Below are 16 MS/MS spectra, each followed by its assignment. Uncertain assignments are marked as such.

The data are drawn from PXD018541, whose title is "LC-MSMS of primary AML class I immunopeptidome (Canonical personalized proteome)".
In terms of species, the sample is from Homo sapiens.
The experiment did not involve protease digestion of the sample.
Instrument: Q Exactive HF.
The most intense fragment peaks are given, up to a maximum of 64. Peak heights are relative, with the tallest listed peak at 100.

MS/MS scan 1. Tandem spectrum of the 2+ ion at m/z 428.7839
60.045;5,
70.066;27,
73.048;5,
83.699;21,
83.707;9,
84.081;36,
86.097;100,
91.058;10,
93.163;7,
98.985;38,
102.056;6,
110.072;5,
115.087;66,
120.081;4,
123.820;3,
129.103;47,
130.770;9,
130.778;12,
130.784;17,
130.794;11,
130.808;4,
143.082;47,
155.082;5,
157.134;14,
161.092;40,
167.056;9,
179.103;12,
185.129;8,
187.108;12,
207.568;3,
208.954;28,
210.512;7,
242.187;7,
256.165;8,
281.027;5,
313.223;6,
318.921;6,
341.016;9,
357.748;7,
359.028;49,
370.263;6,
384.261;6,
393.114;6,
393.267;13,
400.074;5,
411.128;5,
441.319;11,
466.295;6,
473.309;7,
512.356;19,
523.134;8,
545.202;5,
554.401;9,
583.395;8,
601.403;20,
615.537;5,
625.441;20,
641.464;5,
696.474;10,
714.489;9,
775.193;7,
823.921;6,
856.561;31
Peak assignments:
- 161.092: y2 +AA
- 473.309: y5 +KAL
- 601.403: y6 +K
- 714.489: y7 +L
- 357.748: y7++
- 393.267: y8++ +A
- 143.082: b2 +AA
- 256.165: b3 +L
- 384.261: b4 +K
- 512.356: b5 +K
- 583.395: b6 +A
- 696.474: b7 +L
- 115.087: a2
- 856.561: parent
- 313.223: internal ALK
- 441.319: internal ALKK
- 84.081: K-NH3 immonium
- 86.097: L/I immonium
Sequences that fit:
1. AALKKALAA	very high
Formula: C39H73N11O10
Theoretical neutral mass: 855.5542 Da
Explained intensity: 47%
Backbone bonds with an ion: 7 of 8
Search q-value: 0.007

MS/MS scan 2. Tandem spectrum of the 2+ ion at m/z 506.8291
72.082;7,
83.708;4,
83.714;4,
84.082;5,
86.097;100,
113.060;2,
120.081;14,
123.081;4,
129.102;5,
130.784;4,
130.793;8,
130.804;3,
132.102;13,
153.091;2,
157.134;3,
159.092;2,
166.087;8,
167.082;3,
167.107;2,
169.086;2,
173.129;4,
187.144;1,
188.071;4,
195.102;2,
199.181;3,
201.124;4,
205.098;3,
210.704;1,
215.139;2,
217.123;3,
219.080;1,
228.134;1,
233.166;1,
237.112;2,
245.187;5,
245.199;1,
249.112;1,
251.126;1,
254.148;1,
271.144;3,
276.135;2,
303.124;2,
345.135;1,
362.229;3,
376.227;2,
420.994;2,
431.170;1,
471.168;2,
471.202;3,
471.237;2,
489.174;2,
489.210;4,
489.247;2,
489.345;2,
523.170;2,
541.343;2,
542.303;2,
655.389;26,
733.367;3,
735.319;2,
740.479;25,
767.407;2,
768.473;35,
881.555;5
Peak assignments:
- 132.102: y1 +L
- 245.187: y2 +L
- 215.139: b2 +IT
- 541.343: b5 +RVA
- 655.389: b6 +N
- 768.473: b7 +L
- 881.555: b8 +L
- 376.227: b7-NH3++
- 187.144: a2
- 740.479: a7
- 228.134: internal NL
- 72.082: V immonium
- 86.097: L/I immonium
Sequences that fit:
1. ITRVANLLL	moderate

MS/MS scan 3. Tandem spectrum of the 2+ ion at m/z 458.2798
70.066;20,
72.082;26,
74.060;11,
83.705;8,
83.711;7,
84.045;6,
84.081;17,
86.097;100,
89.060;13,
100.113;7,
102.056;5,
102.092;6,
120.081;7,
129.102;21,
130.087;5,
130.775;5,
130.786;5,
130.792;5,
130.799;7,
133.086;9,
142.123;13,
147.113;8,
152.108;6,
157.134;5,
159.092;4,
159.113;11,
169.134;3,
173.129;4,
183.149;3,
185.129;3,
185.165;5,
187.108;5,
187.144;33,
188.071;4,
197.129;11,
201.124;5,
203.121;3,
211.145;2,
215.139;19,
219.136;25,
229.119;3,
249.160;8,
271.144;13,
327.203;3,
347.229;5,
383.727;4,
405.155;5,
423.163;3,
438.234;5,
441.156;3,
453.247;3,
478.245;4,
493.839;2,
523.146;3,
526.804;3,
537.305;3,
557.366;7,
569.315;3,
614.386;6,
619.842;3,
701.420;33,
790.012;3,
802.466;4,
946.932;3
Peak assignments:
- 147.113: y1 +K
- 557.366: y5
- 701.420: y7 +GS
- 802.466: y8 +T
- 215.139: b2 +IT
- 129.102: y1-H2O
- 130.087: y1-NH3
- 197.129: b2-H2O
- 438.234: b5-H2O
- 187.144: a2
- 70.066: P immonium
- 72.082: V immonium
- 74.060: T immonium
- 84.081: K-NH3 immonium
- 86.097: L/I immonium
Sequences that fit:
1. ITGSPTLVK	moderate

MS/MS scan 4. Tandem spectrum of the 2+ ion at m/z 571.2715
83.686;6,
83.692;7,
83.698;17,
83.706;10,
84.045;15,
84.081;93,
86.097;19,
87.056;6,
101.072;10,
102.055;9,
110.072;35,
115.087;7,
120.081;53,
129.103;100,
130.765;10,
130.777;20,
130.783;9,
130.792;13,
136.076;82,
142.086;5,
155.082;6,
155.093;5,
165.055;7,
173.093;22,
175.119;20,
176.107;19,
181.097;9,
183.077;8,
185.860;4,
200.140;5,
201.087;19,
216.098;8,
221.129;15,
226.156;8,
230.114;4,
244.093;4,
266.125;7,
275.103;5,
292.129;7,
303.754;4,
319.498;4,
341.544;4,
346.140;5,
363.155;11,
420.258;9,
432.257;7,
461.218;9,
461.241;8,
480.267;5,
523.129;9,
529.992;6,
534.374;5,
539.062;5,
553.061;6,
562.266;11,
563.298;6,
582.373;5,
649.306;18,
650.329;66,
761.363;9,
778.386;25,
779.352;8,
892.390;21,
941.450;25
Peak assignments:
- 175.119: y1 +R
- 432.257: y3 +KE
- 563.298: y4 +M
- 650.329: y5 +S
- 778.386: y6 +Q
- 941.450: y7 +Y
- 201.087: b2 +EA
- 761.363: y6-NH3
- 183.077: b2-H2O
- 346.140: b3-H2O
- 102.055: a1
- 173.093: a2
- 562.266: parent-H2O++
- 84.045: E-H2O immonium
- 84.081: K-NH3 immonium
- 101.072: Q immonium
- 136.076: Y immonium
Sequences that fit:
1. EAYQSMKER	very high
Formula: C47H76N14O17S
Theoretical neutral mass: 1140.5234 Da
Explained intensity: 43%
Backbone bonds with an ion: 6 of 8
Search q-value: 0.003

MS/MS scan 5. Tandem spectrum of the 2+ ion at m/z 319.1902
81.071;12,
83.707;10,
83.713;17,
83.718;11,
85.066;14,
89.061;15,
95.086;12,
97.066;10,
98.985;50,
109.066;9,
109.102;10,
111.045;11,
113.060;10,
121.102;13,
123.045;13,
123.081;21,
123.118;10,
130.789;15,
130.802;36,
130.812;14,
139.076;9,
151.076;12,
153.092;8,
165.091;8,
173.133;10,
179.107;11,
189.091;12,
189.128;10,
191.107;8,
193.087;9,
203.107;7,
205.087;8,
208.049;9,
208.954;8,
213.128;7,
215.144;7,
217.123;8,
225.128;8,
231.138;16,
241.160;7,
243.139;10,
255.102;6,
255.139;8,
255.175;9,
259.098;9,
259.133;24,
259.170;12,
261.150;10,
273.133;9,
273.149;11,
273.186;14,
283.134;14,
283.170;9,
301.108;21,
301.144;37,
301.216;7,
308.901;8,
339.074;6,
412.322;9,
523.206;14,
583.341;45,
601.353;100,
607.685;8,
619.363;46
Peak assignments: no ion series assigned
Sequences that fit: no confident match

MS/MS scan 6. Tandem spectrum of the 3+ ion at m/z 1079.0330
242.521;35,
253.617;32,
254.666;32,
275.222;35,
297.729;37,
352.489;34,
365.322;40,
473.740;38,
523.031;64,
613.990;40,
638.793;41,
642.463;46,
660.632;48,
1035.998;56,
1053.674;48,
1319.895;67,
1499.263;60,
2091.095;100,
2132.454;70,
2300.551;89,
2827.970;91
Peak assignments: no ion series assigned
Sequences that fit: no reliable match

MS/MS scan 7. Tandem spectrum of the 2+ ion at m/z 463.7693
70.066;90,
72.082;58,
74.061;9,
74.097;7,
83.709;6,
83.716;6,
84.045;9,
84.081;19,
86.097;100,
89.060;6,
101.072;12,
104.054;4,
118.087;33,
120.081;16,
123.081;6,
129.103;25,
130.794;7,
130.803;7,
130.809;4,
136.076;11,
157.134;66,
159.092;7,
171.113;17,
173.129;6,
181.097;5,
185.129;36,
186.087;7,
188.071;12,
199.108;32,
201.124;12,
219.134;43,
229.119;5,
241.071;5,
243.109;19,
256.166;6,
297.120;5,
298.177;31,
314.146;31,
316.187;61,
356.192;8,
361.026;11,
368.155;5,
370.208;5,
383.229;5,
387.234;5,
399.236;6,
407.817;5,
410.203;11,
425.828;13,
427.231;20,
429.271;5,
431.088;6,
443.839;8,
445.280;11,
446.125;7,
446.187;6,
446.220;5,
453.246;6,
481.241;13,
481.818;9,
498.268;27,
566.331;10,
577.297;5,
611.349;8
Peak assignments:
- 118.087: y1 +V
- 219.134: y2 +T
- 316.187: y3 +P
- 429.271: y4 +I
- 185.129: b2 +AL
- 256.166: b3 +A
- 370.208: b4 +N
- 498.268: b5 +Q
- 611.349: b6 +I
- 201.124: y2-H2O
- 298.177: y3-H2O
- 481.241: b5-NH3
- 157.134: a2
- 171.113: internal PT-CO
- 181.097: internal PT-H2O
- 186.087: internal AN
- 199.108: internal PT
- 243.109: internal NQ
- 314.146: internal ANQ
- 356.192: internal NQI
- 427.231: internal LANQ
- 453.246: internal NQIP
- 70.066: P immonium
- 72.082: V immonium
- 74.061: T immonium
- 84.045: Q-NH3 immonium
- 86.097: L/I immonium
- 101.072: Q immonium
Sequences that fit:
1. ALANQIPTV	very high
Formula: C41H71N11O13
Theoretical neutral mass: 925.5233 Da
Explained intensity: 73%
Backbone bonds with an ion: 7 of 8
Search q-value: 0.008

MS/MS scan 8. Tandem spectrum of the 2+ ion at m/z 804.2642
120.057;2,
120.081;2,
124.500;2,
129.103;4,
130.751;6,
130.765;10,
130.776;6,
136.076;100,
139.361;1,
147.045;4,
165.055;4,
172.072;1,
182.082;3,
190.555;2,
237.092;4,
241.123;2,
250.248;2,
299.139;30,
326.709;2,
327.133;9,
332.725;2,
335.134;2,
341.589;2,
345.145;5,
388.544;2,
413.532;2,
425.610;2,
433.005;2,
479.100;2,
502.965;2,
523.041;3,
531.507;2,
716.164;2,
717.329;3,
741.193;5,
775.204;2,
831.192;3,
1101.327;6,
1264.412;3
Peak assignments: no ion series assigned
Sequences that fit: unknown

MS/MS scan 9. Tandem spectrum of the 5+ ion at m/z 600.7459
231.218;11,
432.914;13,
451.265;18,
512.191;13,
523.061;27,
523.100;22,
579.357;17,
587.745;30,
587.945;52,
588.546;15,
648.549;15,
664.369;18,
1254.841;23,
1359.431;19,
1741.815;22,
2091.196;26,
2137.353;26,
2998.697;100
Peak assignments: no ion series assigned
Sequences that fit: unidentified

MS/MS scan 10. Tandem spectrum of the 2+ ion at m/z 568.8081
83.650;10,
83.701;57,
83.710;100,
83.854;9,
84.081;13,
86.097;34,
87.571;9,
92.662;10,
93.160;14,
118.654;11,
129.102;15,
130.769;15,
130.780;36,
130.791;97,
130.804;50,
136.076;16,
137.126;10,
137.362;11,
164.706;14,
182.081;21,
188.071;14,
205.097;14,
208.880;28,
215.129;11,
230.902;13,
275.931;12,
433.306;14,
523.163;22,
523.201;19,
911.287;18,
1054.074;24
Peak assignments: no ion series assigned
Sequences that fit: none found

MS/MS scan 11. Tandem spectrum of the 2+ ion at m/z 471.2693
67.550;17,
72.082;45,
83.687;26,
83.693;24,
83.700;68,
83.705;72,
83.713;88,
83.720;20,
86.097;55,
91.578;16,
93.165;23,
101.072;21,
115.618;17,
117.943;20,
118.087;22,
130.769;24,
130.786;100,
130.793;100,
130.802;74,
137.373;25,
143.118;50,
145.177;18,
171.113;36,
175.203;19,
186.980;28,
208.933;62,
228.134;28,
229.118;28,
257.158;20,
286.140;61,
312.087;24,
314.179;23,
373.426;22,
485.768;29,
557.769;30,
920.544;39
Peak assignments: no ion series assigned
Sequences that fit: none found

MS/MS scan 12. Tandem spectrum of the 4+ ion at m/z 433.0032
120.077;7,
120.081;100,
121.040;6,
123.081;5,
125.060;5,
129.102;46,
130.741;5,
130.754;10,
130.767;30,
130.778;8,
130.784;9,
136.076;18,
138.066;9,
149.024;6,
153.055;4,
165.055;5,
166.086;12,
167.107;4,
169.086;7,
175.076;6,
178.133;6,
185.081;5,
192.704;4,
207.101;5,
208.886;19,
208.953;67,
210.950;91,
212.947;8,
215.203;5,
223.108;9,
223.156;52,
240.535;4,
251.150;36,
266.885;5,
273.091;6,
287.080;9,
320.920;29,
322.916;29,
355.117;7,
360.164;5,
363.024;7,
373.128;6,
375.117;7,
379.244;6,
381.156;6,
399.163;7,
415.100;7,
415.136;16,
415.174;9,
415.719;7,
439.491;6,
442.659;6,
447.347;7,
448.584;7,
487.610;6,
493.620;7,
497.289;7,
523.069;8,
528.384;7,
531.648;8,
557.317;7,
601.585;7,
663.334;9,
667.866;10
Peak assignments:
- 166.086: y1 +F
- 223.108: y2 +G
- 360.164: y3 +H
- 663.334: y5 +FR
- 493.620: y11+++
- 251.150: b2 +HL
- 379.244: b3 +K
- 223.156: a2
- 120.081: F immonium
- 136.076: Y immonium
Sequences that fit:
1. HLKIVYRRFRHGF	high
Formula: C82H125N27O15
Theoretical neutral mass: 1727.9848 Da
Explained intensity: 29%
Backbone bonds with an ion: 6 of 12
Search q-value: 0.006

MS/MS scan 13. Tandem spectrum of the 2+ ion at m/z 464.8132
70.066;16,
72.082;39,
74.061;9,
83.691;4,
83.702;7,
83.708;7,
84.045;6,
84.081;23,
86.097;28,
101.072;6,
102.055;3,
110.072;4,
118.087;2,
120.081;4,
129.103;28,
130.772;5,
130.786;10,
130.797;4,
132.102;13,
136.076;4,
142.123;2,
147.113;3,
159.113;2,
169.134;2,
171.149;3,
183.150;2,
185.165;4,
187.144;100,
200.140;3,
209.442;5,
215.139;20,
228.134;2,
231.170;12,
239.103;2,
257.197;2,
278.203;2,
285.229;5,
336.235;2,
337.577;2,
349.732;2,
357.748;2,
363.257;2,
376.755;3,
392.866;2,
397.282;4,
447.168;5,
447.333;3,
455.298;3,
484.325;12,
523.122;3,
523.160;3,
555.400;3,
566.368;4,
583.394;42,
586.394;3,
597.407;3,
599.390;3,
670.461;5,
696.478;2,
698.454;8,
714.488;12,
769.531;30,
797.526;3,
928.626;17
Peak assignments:
- 132.102: y1 +L
- 231.170: y2 +V
- 586.394: y5 +KQV
- 714.488: y6 +K
- 357.748: y6++
- 215.139: b2 +TI
- 599.390: b5 +KKQ
- 698.454: b6 +V
- 349.732: b6++
- 797.526: b7 +V
- 74.061: a1
- 187.144: a2
- 670.461: a6
- 769.531: a7
- 928.626: parent
- 200.140: internal QV-CO
- 228.134: internal QV
- 257.197: internal KK
- 455.298: internal KQVV
- 484.325: internal KKQV
- 72.082: V immonium
- 84.045: Q-NH3 immonium
- 84.081: K-NH3 immonium
- 86.097: L/I immonium
- 101.072: Q immonium
Sequences that fit:
1. TIKKQVVL	moderate

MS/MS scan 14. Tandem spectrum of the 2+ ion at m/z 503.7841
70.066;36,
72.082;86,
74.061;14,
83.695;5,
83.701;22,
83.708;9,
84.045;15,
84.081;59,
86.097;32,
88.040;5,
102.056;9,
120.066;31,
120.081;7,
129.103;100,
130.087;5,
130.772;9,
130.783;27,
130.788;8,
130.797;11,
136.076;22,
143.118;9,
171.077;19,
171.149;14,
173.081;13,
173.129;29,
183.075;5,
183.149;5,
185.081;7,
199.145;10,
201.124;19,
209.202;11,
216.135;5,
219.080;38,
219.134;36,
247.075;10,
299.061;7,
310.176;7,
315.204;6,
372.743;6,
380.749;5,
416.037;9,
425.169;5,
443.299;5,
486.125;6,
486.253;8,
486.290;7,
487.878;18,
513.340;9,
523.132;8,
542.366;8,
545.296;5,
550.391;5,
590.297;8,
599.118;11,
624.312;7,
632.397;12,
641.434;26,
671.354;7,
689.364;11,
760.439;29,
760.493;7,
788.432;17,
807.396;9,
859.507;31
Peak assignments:
- 120.066: y1 +T
- 219.134: y2 +V
- 632.397: y6
- 760.493: y7 +K
- 380.749: y7++
- 247.075: b2 +DM
- 590.297: b5 +KSK
- 689.364: b6 +V
- 788.432: b7 +V
- 102.056: y1-H2O
- 201.124: y2-H2O
- 671.354: b6-H2O
- 88.040: a1
- 219.080: a2
- 760.439: a7
- 315.204: internal SKV
- 443.299: internal KSKV
- 72.082: V immonium
- 74.061: T immonium
- 84.081: K-NH3 immonium
Sequences that fit:
1. DMKSKVVVT	high
Formula: C43H79N11O14S
Theoretical neutral mass: 1005.5529 Da
Explained intensity: 40%
Backbone bonds with an ion: 6 of 8
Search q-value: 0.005

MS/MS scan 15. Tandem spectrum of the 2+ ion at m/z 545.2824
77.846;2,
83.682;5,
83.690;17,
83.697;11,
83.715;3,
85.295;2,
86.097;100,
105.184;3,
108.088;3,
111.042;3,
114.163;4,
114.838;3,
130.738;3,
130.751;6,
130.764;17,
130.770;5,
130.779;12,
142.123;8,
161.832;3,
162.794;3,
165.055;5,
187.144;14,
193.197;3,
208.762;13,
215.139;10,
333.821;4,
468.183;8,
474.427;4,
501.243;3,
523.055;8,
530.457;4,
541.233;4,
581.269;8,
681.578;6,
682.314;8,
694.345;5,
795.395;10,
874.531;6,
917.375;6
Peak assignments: no ion series assigned
Sequences that fit: unidentified

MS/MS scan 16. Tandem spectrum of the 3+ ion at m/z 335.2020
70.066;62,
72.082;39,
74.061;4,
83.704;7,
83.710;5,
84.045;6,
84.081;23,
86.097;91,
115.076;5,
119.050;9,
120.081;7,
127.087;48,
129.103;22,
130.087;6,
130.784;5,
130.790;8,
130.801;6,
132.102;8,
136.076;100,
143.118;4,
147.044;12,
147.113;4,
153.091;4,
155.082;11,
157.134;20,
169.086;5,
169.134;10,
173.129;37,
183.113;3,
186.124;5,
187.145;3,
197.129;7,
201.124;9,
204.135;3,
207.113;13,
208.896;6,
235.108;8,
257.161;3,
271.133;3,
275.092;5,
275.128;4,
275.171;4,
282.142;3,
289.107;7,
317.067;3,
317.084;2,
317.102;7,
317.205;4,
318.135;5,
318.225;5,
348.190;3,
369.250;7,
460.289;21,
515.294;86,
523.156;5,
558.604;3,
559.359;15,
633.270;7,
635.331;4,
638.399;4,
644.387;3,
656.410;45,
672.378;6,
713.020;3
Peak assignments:
- 147.113: y1 +K
- 74.061: y1++
- 275.171: y2 +Q
- 460.289: y4 +GK
- 559.359: y5 +V
- 656.410: y6 +P
- 235.108: b2 +YA
- 348.190: b3 +L
- 129.103: y1-H2O
- 130.087: y1-NH3
- 257.161: y2-H2O
- 207.113: a2
- 169.134: internal PV-CO
- 186.124: internal GK
- 197.129: internal PV
- 70.066: P immonium
- 72.082: V immonium
- 84.045: Q-NH3 immonium
- 84.081: K-NH3 immonium
- 86.097: L/I immonium
- 136.076: Y immonium
Sequences that fit:
1. YALPVGKQK	high
Formula: C47H78N12O12
Theoretical neutral mass: 1002.5862 Da
Explained intensity: 55%
Backbone bonds with an ion: 6 of 8
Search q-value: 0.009